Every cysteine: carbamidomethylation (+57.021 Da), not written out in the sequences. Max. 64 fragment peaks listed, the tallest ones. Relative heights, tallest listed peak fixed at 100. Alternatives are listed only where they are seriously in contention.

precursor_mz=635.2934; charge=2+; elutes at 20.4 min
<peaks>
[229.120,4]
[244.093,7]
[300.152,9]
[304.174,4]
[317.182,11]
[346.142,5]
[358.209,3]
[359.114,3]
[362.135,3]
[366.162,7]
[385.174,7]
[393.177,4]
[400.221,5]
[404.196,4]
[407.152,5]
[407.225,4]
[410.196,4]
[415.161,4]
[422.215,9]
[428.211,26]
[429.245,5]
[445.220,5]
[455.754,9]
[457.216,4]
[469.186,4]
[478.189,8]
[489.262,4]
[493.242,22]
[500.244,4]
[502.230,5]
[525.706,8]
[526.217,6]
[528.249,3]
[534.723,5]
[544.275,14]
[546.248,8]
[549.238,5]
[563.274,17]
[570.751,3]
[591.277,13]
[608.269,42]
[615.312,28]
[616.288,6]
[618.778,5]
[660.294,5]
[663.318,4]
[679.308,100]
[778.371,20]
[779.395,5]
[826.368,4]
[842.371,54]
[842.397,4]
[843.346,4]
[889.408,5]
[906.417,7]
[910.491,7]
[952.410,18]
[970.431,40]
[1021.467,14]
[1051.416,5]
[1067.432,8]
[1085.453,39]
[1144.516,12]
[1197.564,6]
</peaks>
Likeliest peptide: ALDQYADAM(+15.99)QK
ID confidence: firm, 99%
PTMs: oxidation on M9
Monoisotopic mass: 1268.5707 Da
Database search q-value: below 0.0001
Taxon: Caulobacter vibrioides
Neutral mass: 1268.572 Da
Stretches of unproven order: A1-L2, A8-K11
Fragment ions: 493.242 y4, 608.269 y5 +D, 679.308 y6 +A, 842.371 y7 +Y, 970.431 y8 +Q, 1085.453 y9 +D, 300.152 b3 +ALD, 428.211 b4 +Q, 591.277 b5 +Y, 358.209 y3-CH4SO, 404.196 y3-H2O, 429.245 y4-CH4SO, 544.275 y5-CH4SO, 615.312 y6-CH4SO, 778.371 y7-CH4SO, 952.410 y8-H2O, 1067.432 y9-H2O, 534.723 y9-NH3++, 400.221 a4, 229.120 LD internal, 244.093 DQ internal, 478.189 DQYA internal

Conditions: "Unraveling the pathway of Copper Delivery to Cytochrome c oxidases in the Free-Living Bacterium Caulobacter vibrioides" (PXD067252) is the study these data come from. Derived from Caulobacter vibrioides NA1000. The protease used was trypsin. The instrument was timsTOF Pro.